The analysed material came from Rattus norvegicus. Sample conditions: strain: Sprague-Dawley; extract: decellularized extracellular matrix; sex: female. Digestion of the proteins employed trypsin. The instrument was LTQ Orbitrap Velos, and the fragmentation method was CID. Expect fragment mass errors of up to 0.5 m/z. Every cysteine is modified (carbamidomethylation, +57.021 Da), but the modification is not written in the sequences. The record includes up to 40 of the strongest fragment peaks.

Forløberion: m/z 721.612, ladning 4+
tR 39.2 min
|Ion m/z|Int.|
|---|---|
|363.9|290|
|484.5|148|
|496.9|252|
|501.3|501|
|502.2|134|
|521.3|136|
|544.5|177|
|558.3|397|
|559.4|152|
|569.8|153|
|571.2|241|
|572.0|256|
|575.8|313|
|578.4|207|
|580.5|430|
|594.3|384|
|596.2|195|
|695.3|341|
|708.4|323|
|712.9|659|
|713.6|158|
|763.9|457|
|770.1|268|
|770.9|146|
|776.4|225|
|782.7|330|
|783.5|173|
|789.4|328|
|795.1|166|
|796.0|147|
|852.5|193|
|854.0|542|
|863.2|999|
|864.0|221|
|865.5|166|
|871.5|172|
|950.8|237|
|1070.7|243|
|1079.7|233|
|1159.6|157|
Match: GLTGPIGPP(ox)GPAGAP(ox)GDKGETGPSGPAGPTGAR
Estimated probability: 20%
Not ruled out: GLTGPIGPPGP(ox)AGAP(ox)GDKGETGPSGPAGPTGAR (confidence 10%); GLTGPIGPP(ox)GPAGAPGDKGETGP(ox)SGPAGPTGAR (confidence 5%); something else (confidence 65%)
The doubt is over which residue is modified.
Neutral mass: 2882.419 Da
Fragment assignments for the first candidate: 363.9: y8++; 484.5: y11++; 501.3: y5; 502.2: y5 13C; 521.3: b6-H2O; 558.3: y6; 559.4: y6 13C; 575.8: y19+++; 578.4: b7-H2O; 580.5: b14++; 596.2: b7; 782.7: y27+++; 852.5: y29+++ or y10-H2O; 863.2: y19++; 1079.7: b25++; 1159.6: b14